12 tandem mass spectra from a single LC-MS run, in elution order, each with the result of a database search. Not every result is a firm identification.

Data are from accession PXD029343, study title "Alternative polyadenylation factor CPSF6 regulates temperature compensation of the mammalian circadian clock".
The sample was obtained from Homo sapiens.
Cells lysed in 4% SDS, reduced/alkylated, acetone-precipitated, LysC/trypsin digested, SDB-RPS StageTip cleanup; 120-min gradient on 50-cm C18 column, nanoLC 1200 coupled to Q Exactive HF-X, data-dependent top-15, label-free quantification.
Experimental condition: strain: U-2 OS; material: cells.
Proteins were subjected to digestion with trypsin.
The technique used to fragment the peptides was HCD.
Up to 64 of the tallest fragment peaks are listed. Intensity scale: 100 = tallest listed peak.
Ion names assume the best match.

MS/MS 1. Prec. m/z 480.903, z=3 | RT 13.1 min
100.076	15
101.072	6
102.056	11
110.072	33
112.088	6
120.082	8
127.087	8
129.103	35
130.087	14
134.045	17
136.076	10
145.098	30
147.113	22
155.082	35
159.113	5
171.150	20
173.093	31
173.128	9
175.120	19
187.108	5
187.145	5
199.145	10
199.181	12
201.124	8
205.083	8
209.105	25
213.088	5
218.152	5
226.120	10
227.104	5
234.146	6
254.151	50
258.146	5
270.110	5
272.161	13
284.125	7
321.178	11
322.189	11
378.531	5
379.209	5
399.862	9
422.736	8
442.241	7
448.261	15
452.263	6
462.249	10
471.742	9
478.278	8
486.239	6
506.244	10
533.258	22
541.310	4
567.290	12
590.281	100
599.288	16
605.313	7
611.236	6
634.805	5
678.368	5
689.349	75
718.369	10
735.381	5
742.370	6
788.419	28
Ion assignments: y1 +R (175.120), y4 +SPM[Oxidation] (506.244), y5 +V (605.313), y6 +H (742.370), y8^2 +TQ (486.239), y10^2 +PQ[Deamidated] (599.288), y10^3 (399.862), y11^2 +A (634.805), b2 +AT (173.093), y4-CH4SO (442.241), y5-CH4SO (541.310), y6-CH4SO (678.368), y10-CH4SO^2 (567.290), y10-H2O^2 (590.281), b2-H2O (155.082), b3-H2O (226.120), a2 (145.098), Imm-Q (101.072), Imm-H (110.072), Imm-R-NH3 (112.088)
Top candidate: ATAPQ[Deamidated]TQHVSPM[Oxidation]R (80%); ATAPQTQ[Deamidated]HVSPM[Oxidation]R (15%)
The doubt is over which residue is modified.

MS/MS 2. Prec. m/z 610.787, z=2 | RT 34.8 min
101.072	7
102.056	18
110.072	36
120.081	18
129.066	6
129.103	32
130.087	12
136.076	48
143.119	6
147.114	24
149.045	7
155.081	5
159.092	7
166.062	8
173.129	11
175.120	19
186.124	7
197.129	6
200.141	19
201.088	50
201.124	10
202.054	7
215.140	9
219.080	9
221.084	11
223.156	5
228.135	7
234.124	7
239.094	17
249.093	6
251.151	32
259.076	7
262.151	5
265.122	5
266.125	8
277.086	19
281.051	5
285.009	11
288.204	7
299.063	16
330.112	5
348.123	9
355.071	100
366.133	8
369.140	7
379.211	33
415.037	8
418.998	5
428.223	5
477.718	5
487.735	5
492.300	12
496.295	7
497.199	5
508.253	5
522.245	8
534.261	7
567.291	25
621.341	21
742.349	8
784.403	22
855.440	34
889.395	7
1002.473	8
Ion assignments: y3 +M[Oxidation]EA (366.133), b2 +IH (251.151), b3 +Q (379.211), b4 +I (492.300), b5 +E (621.341), b6 +Y (784.403), b7 +A (855.440), b7^2 (428.223), b8 +M[Oxidation] (1002.473), y2-H2O (201.088), y3-H2O (348.123), a2 (223.156), int(HQIE) (508.253), int(QIEY) (534.261), Imm-Q (101.072), Imm-E (102.056), Imm-H (110.072), Imm-Y (136.076)
Top candidate: IHQIEYAM[Oxidation]EA (99%)

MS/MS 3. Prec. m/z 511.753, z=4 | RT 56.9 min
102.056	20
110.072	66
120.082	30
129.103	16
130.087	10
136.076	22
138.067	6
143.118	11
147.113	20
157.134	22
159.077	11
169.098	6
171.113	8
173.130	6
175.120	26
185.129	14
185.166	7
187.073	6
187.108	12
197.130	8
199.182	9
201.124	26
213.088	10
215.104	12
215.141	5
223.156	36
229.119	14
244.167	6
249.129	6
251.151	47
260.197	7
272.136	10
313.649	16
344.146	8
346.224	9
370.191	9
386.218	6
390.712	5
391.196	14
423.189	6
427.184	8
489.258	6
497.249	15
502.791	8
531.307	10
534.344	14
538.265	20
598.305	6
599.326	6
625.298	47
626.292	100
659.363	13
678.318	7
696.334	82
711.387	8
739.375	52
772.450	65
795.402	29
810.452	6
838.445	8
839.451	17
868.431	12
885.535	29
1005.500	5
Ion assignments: y1 +K (147.113), y2 +L (260.197), y4 +W[Oxidation]H (599.326), y7 +GPD (868.431), y8 +H (1005.500), b2 +VD (215.104), y1-H2O (129.103), y1-NH3 (130.087), a2 (187.108), Imm-H (110.072)
Top candidate: VDIDAPDVDVHGPDW[Oxidation]HLK (35%)

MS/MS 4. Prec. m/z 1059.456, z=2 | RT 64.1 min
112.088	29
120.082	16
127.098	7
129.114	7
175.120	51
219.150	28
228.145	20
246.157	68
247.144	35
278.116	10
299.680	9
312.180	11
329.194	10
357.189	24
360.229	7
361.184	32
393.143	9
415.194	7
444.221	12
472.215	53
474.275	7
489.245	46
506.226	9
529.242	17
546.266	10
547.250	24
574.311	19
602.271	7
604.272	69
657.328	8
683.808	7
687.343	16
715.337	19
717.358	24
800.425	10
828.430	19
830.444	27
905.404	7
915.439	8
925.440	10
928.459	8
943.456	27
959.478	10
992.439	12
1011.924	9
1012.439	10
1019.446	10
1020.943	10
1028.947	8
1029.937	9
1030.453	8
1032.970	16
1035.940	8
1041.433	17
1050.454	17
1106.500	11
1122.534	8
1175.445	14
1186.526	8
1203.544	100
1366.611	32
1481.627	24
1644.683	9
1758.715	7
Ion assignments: y1 +R (175.120), y2 +A (246.157), y3 +D (361.184), y4 +Q (489.245), y5 +D (604.272), y6 +I (717.358), y7 +L (830.444), y9 +YE[Cation:Fe] (1175.445), b2 +RA (228.145), b3 +E (357.189), b4 +D (472.215), b5 +G (529.242), b7 +SV (715.337), b8 +I (828.430), b9 +D (943.456), b10 +Y (1106.500), b9-H2O (925.440), a1 (129.114), a3 (329.194), a4 (444.221), a7 (687.343), a8 (800.425), precursor-H2O^2 (1050.454), Imm-R-NH3 (112.088)
Top candidate: RAEDGSVIDYELIDQDAR and an iron(III) ion in place of three protons (+52.911 Da), position not fixed by the fragments (90%)

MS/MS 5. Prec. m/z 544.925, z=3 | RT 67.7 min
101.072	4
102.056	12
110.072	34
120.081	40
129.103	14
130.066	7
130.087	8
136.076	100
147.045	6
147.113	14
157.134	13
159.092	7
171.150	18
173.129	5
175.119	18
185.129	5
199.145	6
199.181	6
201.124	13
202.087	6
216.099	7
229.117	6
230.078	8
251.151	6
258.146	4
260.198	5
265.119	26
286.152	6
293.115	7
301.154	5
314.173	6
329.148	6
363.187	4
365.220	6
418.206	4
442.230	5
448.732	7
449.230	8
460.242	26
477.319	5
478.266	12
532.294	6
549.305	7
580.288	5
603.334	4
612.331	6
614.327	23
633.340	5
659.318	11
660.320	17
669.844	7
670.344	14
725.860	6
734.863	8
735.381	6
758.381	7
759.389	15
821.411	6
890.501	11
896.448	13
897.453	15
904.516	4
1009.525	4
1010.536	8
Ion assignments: y1 +K (147.113), y3 +SE (363.187), y4 +P (460.242), y7 +FVD (821.411), y1-H2O (129.103), y1-NH3 (130.087), y2-H2O (258.146), y2-NH3^2 (130.066), y4-H2O (442.230), int(AEI) (314.173), Imm-E (102.056), Imm-H (110.072), Imm-F (120.081)
Top candidate: TMAEIEHFVDPSEK (80%)

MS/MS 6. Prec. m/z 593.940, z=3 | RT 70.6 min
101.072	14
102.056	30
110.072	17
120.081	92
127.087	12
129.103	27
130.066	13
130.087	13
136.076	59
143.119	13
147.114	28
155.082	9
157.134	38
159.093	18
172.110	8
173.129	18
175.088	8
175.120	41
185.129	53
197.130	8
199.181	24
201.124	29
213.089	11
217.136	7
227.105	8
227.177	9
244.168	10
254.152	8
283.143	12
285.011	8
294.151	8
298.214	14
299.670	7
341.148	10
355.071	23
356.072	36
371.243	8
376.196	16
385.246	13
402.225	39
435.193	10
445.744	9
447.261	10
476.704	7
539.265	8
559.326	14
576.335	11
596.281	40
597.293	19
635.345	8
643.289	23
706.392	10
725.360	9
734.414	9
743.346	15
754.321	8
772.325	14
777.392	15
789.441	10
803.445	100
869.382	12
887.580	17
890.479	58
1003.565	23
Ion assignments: y1 +R (175.120), y4 +YW[Trp->Kynurenin]D (643.289), y5 +E (772.325), y6 +P (869.382), y6^2 (435.193), b5 (597.293), b6 +Q (725.360), y5-H2O (754.321), Imm-Q (101.072), Imm-E (102.056), Imm-Y (136.076), Imm-W (159.093)
Top candidate: APWIEQEGPEYW[Trp->Kynurenin]DR (40%)

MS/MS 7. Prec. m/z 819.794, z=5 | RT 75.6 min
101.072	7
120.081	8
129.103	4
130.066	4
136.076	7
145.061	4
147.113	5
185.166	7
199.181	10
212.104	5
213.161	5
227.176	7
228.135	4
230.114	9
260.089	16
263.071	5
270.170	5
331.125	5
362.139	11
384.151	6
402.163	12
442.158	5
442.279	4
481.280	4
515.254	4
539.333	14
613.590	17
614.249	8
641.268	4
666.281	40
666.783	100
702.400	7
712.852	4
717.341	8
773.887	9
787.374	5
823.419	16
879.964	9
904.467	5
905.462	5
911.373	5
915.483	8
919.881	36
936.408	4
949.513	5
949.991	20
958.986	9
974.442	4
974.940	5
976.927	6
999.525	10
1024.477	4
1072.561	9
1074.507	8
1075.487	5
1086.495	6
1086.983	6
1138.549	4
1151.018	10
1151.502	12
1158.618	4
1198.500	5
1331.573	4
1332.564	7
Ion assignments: y1 +K (147.113), y8 (936.408), y10 +FD (1198.500), y16^2 (919.881), y16^3 (613.590), b2 +LV (213.161), b13^2 (717.341), b14^2 +L (773.887), b15^2 +V (823.419), b16^2 +I (879.964), b17^2 +A (915.483), b18^2 +S (958.986), b20^2 +VQ (1072.561), y1-H2O (129.103), y2-NH3^2 (130.066), y16-NH3^2 (911.373), b18-H2O^2 (949.991), b19-H2O^2 (999.525), a2 (185.166), int(PNDD) (442.158), Imm-Q (101.072), Imm-F (120.081), Imm-Y (136.076)
Top candidate: LVLGTHTSDEQN[Deamidated]HLVIASVQLPNDDAQFDASHYDSEK (65%); LVLGTHTSDEQ[Deamidated]NHLVIASVQLPNDDAQFDASHYDSEK (10%)
The doubt is over which residue is modified.

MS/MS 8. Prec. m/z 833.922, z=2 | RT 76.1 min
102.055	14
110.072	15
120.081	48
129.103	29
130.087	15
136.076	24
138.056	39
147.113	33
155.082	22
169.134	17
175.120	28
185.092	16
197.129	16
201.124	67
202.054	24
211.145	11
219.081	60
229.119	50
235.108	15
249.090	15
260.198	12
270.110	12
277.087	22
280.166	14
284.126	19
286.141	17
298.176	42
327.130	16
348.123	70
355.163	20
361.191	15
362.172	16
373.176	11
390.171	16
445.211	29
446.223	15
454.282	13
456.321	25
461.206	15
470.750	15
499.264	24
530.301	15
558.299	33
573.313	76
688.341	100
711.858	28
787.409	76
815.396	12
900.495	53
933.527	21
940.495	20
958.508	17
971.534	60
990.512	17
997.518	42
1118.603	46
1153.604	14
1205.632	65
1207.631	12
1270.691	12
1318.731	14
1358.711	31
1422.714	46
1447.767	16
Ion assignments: y1 +K (147.113), y4 +HAV (454.282), y8 (940.495), y8^2 (470.750), y9 +G (997.518), y9^2 (499.264), y11 +GV (1153.604), y14 +PGD (1422.714), y14^2 (711.858), y1-H2O (129.103), y1-NH3 (130.087), y14-CH4SO (1358.711), Imm-E (102.055), Imm-H (110.072)
Top candidate: MLPGDGVGPELM[Oxidation]HAVK (90%)

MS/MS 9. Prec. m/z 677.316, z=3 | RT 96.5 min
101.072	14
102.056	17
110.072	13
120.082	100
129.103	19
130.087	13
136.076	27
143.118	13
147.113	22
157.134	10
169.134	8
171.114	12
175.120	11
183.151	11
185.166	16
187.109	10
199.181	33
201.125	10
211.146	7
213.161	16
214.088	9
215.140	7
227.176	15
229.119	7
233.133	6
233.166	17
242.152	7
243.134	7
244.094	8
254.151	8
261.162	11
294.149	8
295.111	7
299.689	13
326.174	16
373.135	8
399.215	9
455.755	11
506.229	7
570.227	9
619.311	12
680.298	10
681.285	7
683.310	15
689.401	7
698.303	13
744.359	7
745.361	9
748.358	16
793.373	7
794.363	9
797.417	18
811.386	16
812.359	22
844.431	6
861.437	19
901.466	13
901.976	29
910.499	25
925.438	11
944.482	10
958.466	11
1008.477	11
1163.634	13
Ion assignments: y1 +K (147.113), y4 +M[Dioxidation]EM (570.227), y5 +I (683.310), y6 +E (812.359), y7 +I (925.438), b2 +QD (244.094), b3 +E (373.135), b6 +PID (698.303), b7 +L (811.386), b8 +F (958.466), y1-H2O (129.103), y1-NH3 (130.087), y8-CH4SO (1008.477), b6-H2O (680.298), b6-NH3 (681.285), b7-H2O (793.373), b7-NH3 (794.363), a1 (101.072), int(PID) (326.174), Imm-E (102.056), Imm-F (120.082)
Top candidate: QDEPIDLFM[Oxidation]IEIM[Dioxidation]EMK (60%); QDEPIDLFM[Oxidation]IEIMEM[Dioxidation]K (30%)
The doubt is over which residue is modified.

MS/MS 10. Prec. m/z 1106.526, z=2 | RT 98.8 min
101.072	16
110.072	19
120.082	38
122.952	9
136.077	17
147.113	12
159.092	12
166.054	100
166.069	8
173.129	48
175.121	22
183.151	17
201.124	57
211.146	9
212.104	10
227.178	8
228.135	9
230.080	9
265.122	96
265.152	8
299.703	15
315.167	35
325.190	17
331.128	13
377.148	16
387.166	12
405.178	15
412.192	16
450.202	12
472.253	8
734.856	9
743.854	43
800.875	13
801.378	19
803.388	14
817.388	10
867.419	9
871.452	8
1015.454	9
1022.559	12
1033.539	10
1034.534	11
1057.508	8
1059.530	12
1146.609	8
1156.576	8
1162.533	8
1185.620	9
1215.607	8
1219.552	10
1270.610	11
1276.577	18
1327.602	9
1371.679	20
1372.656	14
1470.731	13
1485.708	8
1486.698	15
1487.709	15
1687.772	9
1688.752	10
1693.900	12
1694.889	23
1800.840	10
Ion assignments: y1 +M[Oxidation] (166.054), y2 +V (265.122), y3 +F (412.192), y15 (1687.772), b2 +SI (201.124), b3 +N (315.167), b10 (1022.559), b11 +Y (1185.620), b13 +GE (1371.679), b14 +V (1470.731), b17 +TND (1800.840), a2 (173.129), int(PL-CO) (183.151), int(PL) (211.146), int(NP) (212.104), int(IN) (228.135), int(ND) (230.080), int(INP) (325.190), int(TND) (331.128), int(NDF) (377.148), Imm-H (110.072), Imm-F (120.082), Imm-Y (136.077)
Top candidate: SINPLGGFVHYGEVTNDFVM[Oxidation] (99%)

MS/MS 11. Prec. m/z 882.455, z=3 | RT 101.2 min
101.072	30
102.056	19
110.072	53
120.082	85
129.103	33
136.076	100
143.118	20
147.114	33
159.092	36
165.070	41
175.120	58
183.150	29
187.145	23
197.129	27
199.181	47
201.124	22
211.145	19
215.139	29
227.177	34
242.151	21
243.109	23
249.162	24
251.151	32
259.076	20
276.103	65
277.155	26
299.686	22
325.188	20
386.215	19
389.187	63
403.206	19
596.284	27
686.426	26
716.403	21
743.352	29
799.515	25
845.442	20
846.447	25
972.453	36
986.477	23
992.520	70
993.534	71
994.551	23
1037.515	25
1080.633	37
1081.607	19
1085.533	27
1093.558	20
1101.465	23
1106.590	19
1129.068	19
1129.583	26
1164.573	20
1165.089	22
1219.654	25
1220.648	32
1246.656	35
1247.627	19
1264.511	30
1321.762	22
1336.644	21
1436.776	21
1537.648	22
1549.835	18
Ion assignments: y1 +R (175.120), y6 (686.426), y7 +L (799.515), y10 +SGH (1080.633), y13 +GAL (1321.762), y14 +D (1436.776), y20^2 (1093.558), y21^2 +A (1129.068), b2 +M[Oxidation]Q (276.103), b3 +L (389.187), b2-NH3 (259.076), b3-CH4SO (325.188), int(GAL) (242.151), Imm-Q (101.072), Imm-E (102.056), Imm-H (110.072), Imm-Y (136.076)
Top candidate: M[Oxidation]QLANTEEYIDGALSGHLGEVLIR (90%)

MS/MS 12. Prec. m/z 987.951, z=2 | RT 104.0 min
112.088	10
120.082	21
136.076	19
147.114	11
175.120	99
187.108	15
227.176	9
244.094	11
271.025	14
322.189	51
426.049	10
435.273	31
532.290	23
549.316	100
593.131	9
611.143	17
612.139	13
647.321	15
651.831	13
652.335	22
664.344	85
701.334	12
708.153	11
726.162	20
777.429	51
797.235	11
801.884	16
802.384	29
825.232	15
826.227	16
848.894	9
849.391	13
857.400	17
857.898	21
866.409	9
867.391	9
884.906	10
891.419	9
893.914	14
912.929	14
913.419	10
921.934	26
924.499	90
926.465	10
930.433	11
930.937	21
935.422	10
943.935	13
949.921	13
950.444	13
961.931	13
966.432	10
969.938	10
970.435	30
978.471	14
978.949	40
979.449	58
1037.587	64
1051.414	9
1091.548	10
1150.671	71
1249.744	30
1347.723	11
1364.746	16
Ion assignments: y1 +R (175.120), y2 +F (322.189), y3 +I (435.273), y4 +N (549.316), y5 +D (664.344), y6 +I (777.429), y7 +F (924.499), y8 +L (1037.587), y9 +L (1150.671), y10 +V (1249.744), y14^2 (866.409), y15^2 +Q (930.433), b2 +DQ (244.094), b3 +E[Cation:Fe] (426.049), b6 +GQD (726.162), b7 +V (825.232), y4-NH3 (532.290), y5-NH3 (647.321), y14-H2O^2 (857.400), y14-NH3^2 (857.898), b6-H2O (708.153), a7 (797.235), precursor-H2O^2 (978.949), int(LL) (227.176), Imm-R-NH3 (112.088), Imm-F (120.082), b7+i (826.227), y15^2+i (930.937), precursor-H2O^2+i (979.449)
Top candidate: DQEGQDVLLFIDNIFR and an iron(III) ion in place of three protons (+52.911 Da), position not fixed by the fragments (90%)